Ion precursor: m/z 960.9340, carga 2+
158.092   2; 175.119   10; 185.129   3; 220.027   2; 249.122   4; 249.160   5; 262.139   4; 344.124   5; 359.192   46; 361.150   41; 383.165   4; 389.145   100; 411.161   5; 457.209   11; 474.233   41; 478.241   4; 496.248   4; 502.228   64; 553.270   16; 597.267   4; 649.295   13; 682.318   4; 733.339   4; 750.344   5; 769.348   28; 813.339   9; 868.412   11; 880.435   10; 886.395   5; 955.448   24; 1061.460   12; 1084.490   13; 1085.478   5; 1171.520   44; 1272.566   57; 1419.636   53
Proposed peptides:
1) (pyro)-QNYIFTSESVSEGHPDK, 0.99
Modified residues: cyclisation to pyroglutamate on the N-terminus
Formula: C84H121N21O31
Share of listed intensity explained: 86%
Backbone bonds with an ion: 13 of 16
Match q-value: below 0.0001
Protein match: S-adenosylmethionine synthase (metK, Q5LLL2)
Residues: 4-20
Organism: Ruegeria pomeroyi
Annotation: [(249.122, "internal FT"), (262.139, "y_2"), (359.192, "y_3"), (361.150, "a_3"), (389.145, "b_3"), (411.161, "internal SEGH"), (474.233, "a_4"), (478.241, "y_4-H2O"), (496.248, "y_4"), (502.228, "b_4"), (553.270, "y_5"), (649.295, "b_5"), (682.318, "y_6"), (750.344, "b_6"), (769.348, "y_7"), (868.412, "y_8"), (955.448, "y_9"), (1084.490, "y_10"), (1171.520, "y_11"), (1272.566, "y_12"), (1419.636, "y_13")]

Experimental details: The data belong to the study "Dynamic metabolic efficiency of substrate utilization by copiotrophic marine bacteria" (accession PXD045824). The study's record names Alteromonas macleodii and Ruegeria pomeroyi DSS-3. Sample conditions: strain: DSS-3; material: cells; medium: acetate. Digestion was done with trypsin. Data acquired on Orbitrap Fusion.